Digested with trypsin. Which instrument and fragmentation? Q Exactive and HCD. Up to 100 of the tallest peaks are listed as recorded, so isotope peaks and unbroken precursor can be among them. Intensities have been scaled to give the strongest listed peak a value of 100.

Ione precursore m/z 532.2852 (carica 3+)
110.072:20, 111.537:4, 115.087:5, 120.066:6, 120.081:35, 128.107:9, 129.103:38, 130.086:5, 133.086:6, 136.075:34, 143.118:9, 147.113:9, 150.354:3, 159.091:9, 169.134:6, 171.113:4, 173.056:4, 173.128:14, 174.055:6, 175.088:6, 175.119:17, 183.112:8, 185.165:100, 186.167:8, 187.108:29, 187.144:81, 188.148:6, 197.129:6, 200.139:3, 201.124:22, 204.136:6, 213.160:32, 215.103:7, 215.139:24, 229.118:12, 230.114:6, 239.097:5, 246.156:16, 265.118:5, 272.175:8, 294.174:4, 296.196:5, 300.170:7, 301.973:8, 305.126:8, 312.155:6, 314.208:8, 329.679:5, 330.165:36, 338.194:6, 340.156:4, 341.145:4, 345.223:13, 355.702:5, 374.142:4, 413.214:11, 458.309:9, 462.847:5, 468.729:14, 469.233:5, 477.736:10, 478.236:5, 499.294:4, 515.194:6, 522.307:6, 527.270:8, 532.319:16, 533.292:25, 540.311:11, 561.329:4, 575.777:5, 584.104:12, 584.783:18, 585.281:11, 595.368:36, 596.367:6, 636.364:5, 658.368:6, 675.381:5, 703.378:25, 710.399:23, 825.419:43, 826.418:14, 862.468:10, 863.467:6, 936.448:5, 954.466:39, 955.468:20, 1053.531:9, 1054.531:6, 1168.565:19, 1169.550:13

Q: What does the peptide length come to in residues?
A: It contains 14 residues.

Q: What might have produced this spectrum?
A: LVTLDVEN(deam)DHIVAR
Confidence: firm

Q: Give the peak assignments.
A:
mz,ion
185.165,a2
187.144,int(TL-28)
825.419,y7
954.466,y8
330.165,int(TLD)
595.368,y5
213.160,b2
187.108,int(DV-28)
215.139,int(TL)
710.399,y6
201.124,int(VT)
110.072,immonium H
955.468,y8 iso1
1168.565,y10
584.783,y10^2
175.119,y1
246.156,y2
468.729,y8-18^2
826.418,y7 iso1
173.128,int(VT-28)
345.223,y3
229.118,int(LD)
585.281,y10^2 iso1
413.214,y7^2
477.736,y8^2
1053.531,y9
458.309,y4
143.118,int(VA-28)
186.167,a2 iso1
527.270,y9^2
183.112,int(VT-18)
314.208,b3
215.103,int(DV)
312.155,int(TLD-18)
197.129,int(TL-18)
1054.531,y9 iso1
596.367,y5 iso1
188.148,int(TL-28) iso1
355.702,y6^2
575.777,y10-18^2
296.196,b3-18
469.233,y8-18^2 iso1
936.448,y8-18
478.236,y8^2 iso1
171.113,int(VA)

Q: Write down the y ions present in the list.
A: y1, y2, y3, y4, y5, y6, y7, y8, y9 and y10.